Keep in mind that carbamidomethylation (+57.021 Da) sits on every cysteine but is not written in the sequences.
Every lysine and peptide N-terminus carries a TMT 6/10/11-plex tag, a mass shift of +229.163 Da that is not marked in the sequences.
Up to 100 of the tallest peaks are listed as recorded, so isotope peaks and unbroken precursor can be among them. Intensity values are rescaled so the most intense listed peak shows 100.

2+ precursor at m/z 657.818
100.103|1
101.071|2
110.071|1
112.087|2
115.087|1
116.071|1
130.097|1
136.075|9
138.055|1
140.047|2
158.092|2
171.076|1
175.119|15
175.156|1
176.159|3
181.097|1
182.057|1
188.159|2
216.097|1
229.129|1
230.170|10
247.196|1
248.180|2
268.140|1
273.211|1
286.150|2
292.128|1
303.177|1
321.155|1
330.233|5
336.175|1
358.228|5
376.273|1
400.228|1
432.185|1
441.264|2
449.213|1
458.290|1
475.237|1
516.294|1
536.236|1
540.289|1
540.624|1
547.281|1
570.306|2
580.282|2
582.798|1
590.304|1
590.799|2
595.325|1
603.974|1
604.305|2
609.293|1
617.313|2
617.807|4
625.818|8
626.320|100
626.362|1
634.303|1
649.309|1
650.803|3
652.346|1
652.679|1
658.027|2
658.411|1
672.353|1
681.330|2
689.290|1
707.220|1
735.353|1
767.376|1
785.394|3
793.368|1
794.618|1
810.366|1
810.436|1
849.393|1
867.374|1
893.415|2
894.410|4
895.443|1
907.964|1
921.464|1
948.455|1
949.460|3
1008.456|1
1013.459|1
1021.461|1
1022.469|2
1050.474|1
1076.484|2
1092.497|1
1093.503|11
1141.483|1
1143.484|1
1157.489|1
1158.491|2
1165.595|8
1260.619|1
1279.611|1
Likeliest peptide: QM[+15.9949]ETNYQR [0.99]
Modifications: oxidation on M2 | Monoisotopic mass: 1313.6237 Da | Share of listed intensity explained: 28% | From protein: Elongator complex protein 1 (NEMVEDRAFT_v1g189570, A7SGD5) | Species: Nematostella vectensis | Residues the ladder does not order: none
Ion assignments:
  175.12 y1
  303.18 y2
  580.28 y4
  681.33 y5
  810.37 y6
  358.23 b1
  634.30 b3
  735.35 b4
  849.39 b5
  158.09 y1-17
  286.15 y2-17
  449.21 y3-17
  441.26 b2-64
  570.31 b3-64
  785.39 b5-64
  948.46 b6-64
  330.23 a1
  625.82 precursor-64^2
  649.31 precursor-17^2
  101.07 Q immonium
  112.09 R-17 immonium
  136.08 Y immonium
  230.17 whole tag

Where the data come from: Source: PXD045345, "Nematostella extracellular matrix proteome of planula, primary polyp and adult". This one is from Nematostella vectensis. The study defines the extracellular matrix proteome (matrisome) of the sea anemone Nematostella vectensis and how it changes across life stages. Decellularized mesoglea from planula larvae (3 dpf), primary polyps (10 dpf) and adults was analysed in biological triplicates by TMT9plex quantitative proteomics with high pH fractionation. Sample conditions: material: decellularized mesoglea (extracellular matrix). The digesting enzyme was trypsin. The mass spectrometer was Q Exactive.